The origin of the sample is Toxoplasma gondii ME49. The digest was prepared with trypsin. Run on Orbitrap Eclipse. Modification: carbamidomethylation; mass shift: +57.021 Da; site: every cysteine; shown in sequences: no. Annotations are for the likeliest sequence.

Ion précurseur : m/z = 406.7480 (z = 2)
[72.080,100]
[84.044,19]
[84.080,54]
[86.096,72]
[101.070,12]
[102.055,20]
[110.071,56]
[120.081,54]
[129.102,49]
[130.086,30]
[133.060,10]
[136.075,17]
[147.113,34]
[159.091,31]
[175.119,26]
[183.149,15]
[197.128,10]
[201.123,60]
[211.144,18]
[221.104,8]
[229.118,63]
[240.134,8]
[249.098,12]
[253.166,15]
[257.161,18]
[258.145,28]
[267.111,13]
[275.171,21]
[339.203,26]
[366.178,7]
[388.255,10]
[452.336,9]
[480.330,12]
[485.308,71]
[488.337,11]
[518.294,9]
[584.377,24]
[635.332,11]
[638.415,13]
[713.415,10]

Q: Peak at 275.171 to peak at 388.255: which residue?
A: The residue matching the gap of 113.084 is leucine or isoleucine (L/I), residue mass 113.084.

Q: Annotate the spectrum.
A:
72.080 immonium V
86.096 immonium L/I
485.308 y4
229.118 b2
201.123 a2
84.080 immonium K-NH3
129.102 y1-H2O
147.113 y1
130.086 y1-NH3
258.145 y2-NH3
339.203 int PLQ
584.377 y5
275.171 y2
102.055 immonium E
84.044 immonium E-H2O
257.161 y2-H2O
211.144 int PL
183.149 int PL-CO
101.070 immonium Q
713.415 y6
197.128 int VP
388.255 y3

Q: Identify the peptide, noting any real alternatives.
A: VEVPLQK - very high, 99%

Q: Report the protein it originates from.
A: Phosphofructokinase domain-containing protein (TGME49_281400, S8F3K1), residues 3197 to 3203.

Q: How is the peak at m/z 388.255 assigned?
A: m/z 388.255 is labelled y3, which refers to the last 3 residues (LQK), charge 1+.

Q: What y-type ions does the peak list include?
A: y1, y2, y3, y4, y5 and y6.

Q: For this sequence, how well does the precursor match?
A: Theoretical m/z = 406.7475, thus error = +1.3 ppm.